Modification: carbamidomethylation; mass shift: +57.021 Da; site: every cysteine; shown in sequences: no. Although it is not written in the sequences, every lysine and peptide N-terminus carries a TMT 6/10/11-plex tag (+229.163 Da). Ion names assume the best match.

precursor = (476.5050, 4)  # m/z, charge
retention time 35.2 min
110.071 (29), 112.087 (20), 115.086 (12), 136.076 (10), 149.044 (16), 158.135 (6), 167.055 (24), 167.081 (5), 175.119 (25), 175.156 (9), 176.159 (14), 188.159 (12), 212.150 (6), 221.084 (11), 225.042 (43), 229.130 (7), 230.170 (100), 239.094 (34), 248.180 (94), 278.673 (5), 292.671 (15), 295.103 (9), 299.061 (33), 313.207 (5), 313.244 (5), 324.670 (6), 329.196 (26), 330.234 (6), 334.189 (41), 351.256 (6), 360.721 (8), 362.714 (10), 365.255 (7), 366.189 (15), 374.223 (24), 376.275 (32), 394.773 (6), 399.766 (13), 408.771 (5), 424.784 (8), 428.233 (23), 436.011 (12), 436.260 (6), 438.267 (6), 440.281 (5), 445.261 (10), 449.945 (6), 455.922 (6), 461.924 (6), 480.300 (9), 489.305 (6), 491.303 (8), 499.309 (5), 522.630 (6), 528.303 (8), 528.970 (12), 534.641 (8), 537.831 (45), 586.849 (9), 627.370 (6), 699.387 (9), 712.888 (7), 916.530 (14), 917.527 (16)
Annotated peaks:
| m/z | ion |
|---|---|
| 376.275 | y1 +K |
| 491.303 | y2 +D |
| 424.784 | y3(2+) +K |
| 489.305 | y4(2+) +E |
| 537.831 | y5(2+) +P |
| 324.670 | b3(2+) +M[Oxidation]DR |
| 480.300 | y4-H2O(2+) |
| 428.233 | b2-CH4SO |
| 366.189 | b4-H3PO4(2+) |
| 112.087 | imm. R-NH3 |
| 230.170 | intact tag |
Candidate: M[Oxidation]DRT[Phospho]PEKDK (90%)
Formula: C69[13C]12H139N17[15N]3O27PS; Mass error: +1.0 ppm; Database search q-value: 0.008; Protein match: E3 ubiquitin-protein ligase RBBP6 (RBBP6, Q7Z6E9); Location: 1191-1199; Protein's organism: Homo sapiens; Precursor neutral mass: 1901.991 Da

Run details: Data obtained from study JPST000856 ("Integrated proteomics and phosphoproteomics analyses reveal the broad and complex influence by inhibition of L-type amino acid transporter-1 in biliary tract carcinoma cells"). Sampled organism(s): Homo sapiens. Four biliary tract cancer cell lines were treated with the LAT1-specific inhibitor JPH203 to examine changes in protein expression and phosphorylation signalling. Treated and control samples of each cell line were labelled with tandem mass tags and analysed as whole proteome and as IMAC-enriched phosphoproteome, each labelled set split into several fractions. Recorded for this sample: strain: KKU-213; material: biliary tract cancer cells; extract: IMAC phosphopeptide enrichment. The digest was prepared with trypsin. Acquisition instrument: Q Exactive.